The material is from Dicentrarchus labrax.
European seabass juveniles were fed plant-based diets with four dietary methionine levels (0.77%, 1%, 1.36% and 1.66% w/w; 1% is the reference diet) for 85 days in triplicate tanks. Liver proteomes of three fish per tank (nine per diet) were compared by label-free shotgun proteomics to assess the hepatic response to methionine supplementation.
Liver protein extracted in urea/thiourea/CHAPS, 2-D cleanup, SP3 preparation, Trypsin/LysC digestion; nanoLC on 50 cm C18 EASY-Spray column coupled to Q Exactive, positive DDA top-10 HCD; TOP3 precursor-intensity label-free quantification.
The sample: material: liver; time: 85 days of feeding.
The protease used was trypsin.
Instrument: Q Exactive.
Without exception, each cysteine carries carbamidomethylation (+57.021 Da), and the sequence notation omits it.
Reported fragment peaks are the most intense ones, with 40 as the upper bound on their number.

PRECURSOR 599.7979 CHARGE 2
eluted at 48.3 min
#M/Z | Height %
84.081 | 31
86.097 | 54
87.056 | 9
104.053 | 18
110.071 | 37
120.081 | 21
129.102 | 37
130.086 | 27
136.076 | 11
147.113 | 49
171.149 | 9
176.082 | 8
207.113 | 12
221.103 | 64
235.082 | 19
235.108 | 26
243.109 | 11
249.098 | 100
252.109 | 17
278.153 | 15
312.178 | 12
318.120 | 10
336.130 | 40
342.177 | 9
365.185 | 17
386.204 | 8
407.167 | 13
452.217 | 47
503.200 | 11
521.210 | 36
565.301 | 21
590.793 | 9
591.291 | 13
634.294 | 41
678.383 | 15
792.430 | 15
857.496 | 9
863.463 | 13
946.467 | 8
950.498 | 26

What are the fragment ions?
{"imm(K-NH3)": 84.081, "imm(L/I)": 86.097, "imm(N)": 87.056, "imm(M)": 104.053, "imm(H)": 110.071, "y1-H2O": 129.102, "y1-NH3": 130.086, "y1": 147.113, "a2": 221.103, "b2": 249.098, "y2": 278.153, "b3-H2O": 318.120, "b3": 336.130, "y3": 365.185, "int(SANL)": 386.204, "b4": 407.167, "y4": 452.217, "b5-H2O": 503.200, "b5": 521.210, "y5": 565.301, "precursor-H2O++": 590.793, "precursor-H2O++ M+1": 591.291, "b6": 634.294, "y6": 678.383, "y7": 792.430, "y8": 863.463, "y9": 950.498}

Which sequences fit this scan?
1. (-17.03)-QHSANLISSMK (confidence 0.99)

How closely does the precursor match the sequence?
From the calculated m/z, 599.7979, an error of 0.0 ppm follows.

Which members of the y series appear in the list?
y1, y2, y3, y4, y5, y6, y7, y8 and y9.

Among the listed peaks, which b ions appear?
b2, b3, b4, b5 and b6.

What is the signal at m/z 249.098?
Assignment for m/z 249.098: b2, i.e. the first 2 residues (QH), charge 1+.